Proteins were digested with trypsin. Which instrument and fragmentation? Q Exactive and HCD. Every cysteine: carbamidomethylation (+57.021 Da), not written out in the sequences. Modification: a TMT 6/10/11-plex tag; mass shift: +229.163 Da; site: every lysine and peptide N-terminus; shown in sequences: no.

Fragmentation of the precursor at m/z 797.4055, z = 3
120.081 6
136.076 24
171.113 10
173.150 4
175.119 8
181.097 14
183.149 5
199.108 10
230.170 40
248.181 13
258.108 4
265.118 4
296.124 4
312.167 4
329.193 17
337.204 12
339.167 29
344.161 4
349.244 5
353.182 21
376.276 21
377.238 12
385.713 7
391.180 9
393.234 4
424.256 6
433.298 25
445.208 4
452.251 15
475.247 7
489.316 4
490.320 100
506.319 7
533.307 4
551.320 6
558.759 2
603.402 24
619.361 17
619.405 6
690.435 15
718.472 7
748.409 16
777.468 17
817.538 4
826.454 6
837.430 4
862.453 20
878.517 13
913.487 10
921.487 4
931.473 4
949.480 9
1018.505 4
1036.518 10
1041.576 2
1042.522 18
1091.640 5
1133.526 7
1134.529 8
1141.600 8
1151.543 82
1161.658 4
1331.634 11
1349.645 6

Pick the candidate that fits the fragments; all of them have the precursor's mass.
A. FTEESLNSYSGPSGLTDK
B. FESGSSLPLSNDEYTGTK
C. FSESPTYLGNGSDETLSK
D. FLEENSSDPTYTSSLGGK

D, that is, FLEENSSDPTYTSSLGGK. Matched b and y ions stand at 2 for A, 3 for B, 2 for C and 16 for D.

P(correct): 99%
Marked peaks:
376.276	y1
433.298	y2
603.402	y4
690.435	y5
777.468	y6
878.517	y7
1041.576	y8
377.238	b1
490.320	b2
619.361	b3
748.409	b4
862.453	b5
949.480	b6
1036.518	b7
1151.543	b8
1349.645	b10
337.204	y5-NH3++
931.473	b6-H2O
1018.505	b7-H2O
1133.526	b8-H2O
1331.634	b10-H2O
349.244	a1
921.487	a6
171.113	int LG
181.097	int PT-H2O
199.108	int PT
265.118	int TY
120.081	imm. F
136.076	imm. Y
230.170	intact tag
1134.529	b8-H2O iso1